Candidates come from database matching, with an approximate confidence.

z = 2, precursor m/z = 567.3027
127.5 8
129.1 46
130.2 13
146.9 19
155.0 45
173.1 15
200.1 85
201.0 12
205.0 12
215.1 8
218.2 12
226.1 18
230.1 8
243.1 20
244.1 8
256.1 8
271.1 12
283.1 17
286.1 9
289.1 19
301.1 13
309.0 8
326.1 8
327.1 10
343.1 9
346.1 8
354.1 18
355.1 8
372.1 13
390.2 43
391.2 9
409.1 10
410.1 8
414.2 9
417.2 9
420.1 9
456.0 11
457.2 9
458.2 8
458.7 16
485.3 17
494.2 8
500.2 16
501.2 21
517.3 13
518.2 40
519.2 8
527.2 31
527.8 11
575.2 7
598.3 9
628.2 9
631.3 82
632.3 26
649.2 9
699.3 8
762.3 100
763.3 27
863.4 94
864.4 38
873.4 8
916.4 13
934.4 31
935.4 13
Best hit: AGAATMLQTAAK
Chance of being right: 0.99
Mods: none | Chemical formula: C47H84N14O16S | Precursor mass error: -0.2 ppm | Species: Trichodesmium erythraeum | Measured neutral mass: 1132.591 Da | Residues the ladder does not order: A1-G2
Fragment assignments:
129.1 → b2
146.9 → y1
200.1 → b3
218.2 → y2
243.1 → a4
271.1 → b4
289.1 → y3
354.1 → b5-18
372.1 → b5
390.2 → y4
391.2 → y4 isotope
500.2 → y5-18
501.2 → y5-17
518.2 → y5
519.2 → y5 isotope
598.3 → b7-18
631.3 → y6
632.3 → y6 isotope
762.3 → y7
763.3 → y7 isotope
863.4 → y8
864.4 → y8 isotope
916.4 → b10
934.4 → y9
935.4 → y9 isotope

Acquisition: Source organism: Trichodesmium erythraeum IMS101. Sample conditions: strain: IMS101. The enzyme used for digestion was trypsin. Source instrument: Orbitrap Fusion. Fragments were measured at unit resolution, so match them within 0.5 m/z.